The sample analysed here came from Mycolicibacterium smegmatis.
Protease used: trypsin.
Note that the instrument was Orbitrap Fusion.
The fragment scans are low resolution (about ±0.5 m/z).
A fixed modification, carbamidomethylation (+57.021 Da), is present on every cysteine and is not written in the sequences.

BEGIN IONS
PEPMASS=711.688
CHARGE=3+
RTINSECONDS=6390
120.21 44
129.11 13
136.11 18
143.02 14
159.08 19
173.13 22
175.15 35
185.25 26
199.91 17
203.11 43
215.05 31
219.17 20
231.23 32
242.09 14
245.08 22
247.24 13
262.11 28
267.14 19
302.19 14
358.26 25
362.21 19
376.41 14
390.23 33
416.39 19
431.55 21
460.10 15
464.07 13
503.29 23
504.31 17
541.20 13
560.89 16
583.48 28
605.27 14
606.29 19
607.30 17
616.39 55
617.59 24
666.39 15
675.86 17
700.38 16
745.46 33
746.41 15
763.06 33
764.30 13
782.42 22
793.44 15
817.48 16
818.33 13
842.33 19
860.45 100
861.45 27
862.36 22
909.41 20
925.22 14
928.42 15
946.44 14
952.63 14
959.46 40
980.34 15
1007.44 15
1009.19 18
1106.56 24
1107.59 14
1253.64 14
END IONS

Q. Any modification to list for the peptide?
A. The answer is no.

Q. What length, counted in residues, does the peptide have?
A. Length: 19 residues.

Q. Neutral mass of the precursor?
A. 2132.042 Da, i.e. (m/z − 1.00728) × 3.

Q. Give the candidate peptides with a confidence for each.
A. TEATGYGTVFFVDEILQSR
Posterior probability: 0.99
Next best: none close

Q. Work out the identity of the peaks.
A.
m/z 120.21: F immonium
m/z 136.11: Y immonium
m/z 175.15: y1
m/z 203.11: a2
m/z 231.23: b2
m/z 245.08: y2-NH3
m/z 262.11: y2
m/z 302.19: b3
m/z 390.23: y3
m/z 460.10: b5
m/z 503.29: y4
m/z 605.27: b6-H2O
m/z 616.39: y5
m/z 745.46: y6
m/z 746.41: y6 13C
m/z 860.45: y7
m/z 861.45: y7 13C
m/z 959.46: y8
m/z 1106.56: y9
m/z 1107.59: y9 13C
m/z 1253.64: y10

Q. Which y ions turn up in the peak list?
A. y1, y2, y3, y4, y5, y6, y7, y8, y9 and y10.

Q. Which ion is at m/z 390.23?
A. The signal at m/z 390.23 corresponds to y3, namely the last 3 residues (QSR), charge 1+.

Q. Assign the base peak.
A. For m/z 860.45, the assignment is y7: the last 7 residues (DEILQSR), charge 1+.

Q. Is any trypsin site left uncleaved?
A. None.